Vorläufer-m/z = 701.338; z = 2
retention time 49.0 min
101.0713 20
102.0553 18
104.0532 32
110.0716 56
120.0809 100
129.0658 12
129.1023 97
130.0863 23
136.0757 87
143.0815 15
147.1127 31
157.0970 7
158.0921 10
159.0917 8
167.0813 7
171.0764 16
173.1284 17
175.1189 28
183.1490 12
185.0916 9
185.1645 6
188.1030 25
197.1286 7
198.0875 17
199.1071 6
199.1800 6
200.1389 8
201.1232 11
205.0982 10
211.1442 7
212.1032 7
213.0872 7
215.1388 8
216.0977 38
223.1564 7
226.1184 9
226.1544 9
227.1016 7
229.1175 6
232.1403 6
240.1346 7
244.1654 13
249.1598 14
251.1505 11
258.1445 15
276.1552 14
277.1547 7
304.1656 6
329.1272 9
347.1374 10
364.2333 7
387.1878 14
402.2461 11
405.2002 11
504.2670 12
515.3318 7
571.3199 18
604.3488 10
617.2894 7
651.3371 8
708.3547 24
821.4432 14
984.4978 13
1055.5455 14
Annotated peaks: 147.1127 = y1 | 276.1552 = y2 | 405.2002 = y3 | 504.2670 = y4 | 651.3371 = y5 | 708.3547 = y6 | 821.4432 = y7 | 984.4978 = y8 | 1055.5455 = y9 | 216.0977 = b2 | 347.1374 = b3 | 129.1023 = y1-H2O | 130.0863 = y1-NH3 | 258.1445 = y2-H2O | 387.1878 = y3-H2O | 198.0875 = b2-H2O | 329.1272 = b3-H2O | 188.1030 = a2 | 201.1232 = internal VE-CO | 205.0982 = internal GF | 229.1175 = internal VE | 249.1598 = internal YI-CO | 277.1547 = internal YI | 304.1656 = internal GFV | 102.0553 = E immonium | 104.0532 = M immonium | 120.0809 = F immonium | 136.0757 = Y immonium
Match: NTMAYIGFVEEK (99%)
Modified residues: none
Molecular formula: C63H96N14O20S
Theoretical neutral mass: 1400.6646 Da
Intensity explained: 63%
Bond coverage: 10 of 11
Protein match: PDZ and LIM domain protein 5 (PDLIM5, Q96HC4)
Location: 451-462
Organism: Homo sapiens
Neutral mass: 1400.661 Da

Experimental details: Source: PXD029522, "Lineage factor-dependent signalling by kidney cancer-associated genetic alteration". The origin of the sample is Homo sapiens. Recorded for this sample: material: cells; health: clear cell renal cell carcinoma; treatment: anti-PAX8 pull-down. Protein digestion was performed with trypsin. Tandem mass spectra were obtained on Q Exactive by means of HCD fragmentation.